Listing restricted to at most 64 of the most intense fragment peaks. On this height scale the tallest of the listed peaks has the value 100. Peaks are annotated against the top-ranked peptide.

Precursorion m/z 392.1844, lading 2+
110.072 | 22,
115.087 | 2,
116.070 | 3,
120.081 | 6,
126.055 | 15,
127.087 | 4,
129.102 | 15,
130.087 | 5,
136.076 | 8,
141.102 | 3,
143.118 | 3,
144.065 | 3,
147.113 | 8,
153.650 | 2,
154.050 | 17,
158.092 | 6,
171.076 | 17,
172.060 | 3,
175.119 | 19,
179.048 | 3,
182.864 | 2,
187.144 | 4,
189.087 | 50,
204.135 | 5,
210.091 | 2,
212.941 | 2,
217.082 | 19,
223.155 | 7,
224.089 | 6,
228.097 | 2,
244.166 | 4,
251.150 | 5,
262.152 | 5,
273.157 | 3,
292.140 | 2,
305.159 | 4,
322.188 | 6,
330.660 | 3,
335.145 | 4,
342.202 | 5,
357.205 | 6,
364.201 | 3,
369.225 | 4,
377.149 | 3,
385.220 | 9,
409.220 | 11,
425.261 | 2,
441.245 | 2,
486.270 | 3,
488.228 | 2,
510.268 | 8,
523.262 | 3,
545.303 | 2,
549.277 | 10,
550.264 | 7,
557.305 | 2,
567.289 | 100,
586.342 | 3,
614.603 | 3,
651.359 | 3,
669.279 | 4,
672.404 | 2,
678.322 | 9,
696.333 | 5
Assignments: 567.289 (y5); 189.087 (a2); 217.082 (b2); 175.119 (y1); 409.220 (y3); 549.277 (y5-H2O); 678.322 (y6-H2O); 510.268 (y4); 550.264 (y5-NH3); 120.081 (Imm-F); 158.092 (y1-NH3); 322.188 (y2); 696.333 (y6); 305.159 (y2-NH3)
Potential peptides: {"SEGTSFR": "very high"}
Molecular formula: C32H50N10O13 | Theoretical neutral mass: 782.3559 Da | Explained intensity: 51% | Backbone bonds with an ion: 6 of 6 | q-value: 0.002

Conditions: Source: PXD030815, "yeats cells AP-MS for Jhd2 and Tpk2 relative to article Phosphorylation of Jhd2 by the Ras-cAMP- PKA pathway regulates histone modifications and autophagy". organism=Saccharomyces cerevisiae. Experimental condition: material: affinity-purified protein complexes from cell lysate; medium: YPD rich medium; time: grown to OD600 1.0; extract: anti-FLAG or IgG bead affinity purification, on-bead trypsin digest. Peptides were produced with trypsin as the protease. The measurements used Q Exactive HF as the mass spectrometer and HCD for fragmentation.